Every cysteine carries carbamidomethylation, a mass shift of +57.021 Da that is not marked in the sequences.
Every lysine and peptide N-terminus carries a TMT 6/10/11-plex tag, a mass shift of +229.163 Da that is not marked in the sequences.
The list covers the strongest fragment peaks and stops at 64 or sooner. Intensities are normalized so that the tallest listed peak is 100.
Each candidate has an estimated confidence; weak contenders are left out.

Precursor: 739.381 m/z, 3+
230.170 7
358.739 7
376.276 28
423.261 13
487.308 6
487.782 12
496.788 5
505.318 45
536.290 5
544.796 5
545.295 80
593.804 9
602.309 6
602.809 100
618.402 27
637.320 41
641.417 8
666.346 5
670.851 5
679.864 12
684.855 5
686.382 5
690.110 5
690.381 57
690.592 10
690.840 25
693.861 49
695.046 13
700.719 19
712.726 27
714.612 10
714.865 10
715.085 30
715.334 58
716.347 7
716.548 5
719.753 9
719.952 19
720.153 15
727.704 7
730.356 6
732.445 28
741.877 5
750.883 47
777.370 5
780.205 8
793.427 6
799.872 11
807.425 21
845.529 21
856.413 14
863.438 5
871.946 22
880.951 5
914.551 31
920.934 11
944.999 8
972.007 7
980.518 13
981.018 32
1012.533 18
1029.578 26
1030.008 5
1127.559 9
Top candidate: KEEEDDS[+79.9663]LNIEK
How sure: 99%
Molecular formula: C83[13C]12H158N18[15N]3O36P
Explained intensity: 57%
Bond coverage: 9 of 11
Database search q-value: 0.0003
Protein match: Exonuclease V, mitochondrial, putative (PF3D7_1458700, Q8IKP4)
Location: 11-22
Taxon: Plasmodium falciparum
Measured neutral mass: 2215.121 Da
Order not fixed by the main ion series: K1-E2, S7-L8
Peak identities: {"376.28": "y1", "505.32": "y2", "618.40": "y3", "732.45": "y4", "1012.53": "y6", "1127.56": "y7", "358.74": "b2^2", "423.26": "b3^2", "487.78": "b4^2", "545.30": "b5^2", "602.81": "b6^2", "799.87": "b9^2", "856.41": "b10^2", "920.93": "b11^2", "487.31": "y2-18", "914.55": "y6-98", "1029.58": "y7-98", "536.29": "b5-18^2", "593.80": "b6-18^2", "637.32": "b7-98^2", "693.86": "b8-98^2", "750.88": "b9-98^2", "807.43": "b10-98^2", "871.95": "b11-98^2", "230.17": "intact tag"}

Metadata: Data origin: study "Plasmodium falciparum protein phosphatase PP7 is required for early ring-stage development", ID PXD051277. Species: Plasmodium falciparum 3D7. Enzyme: trypsin. Instrument used: Orbitrap Eclipse. Fragmentation used: CID.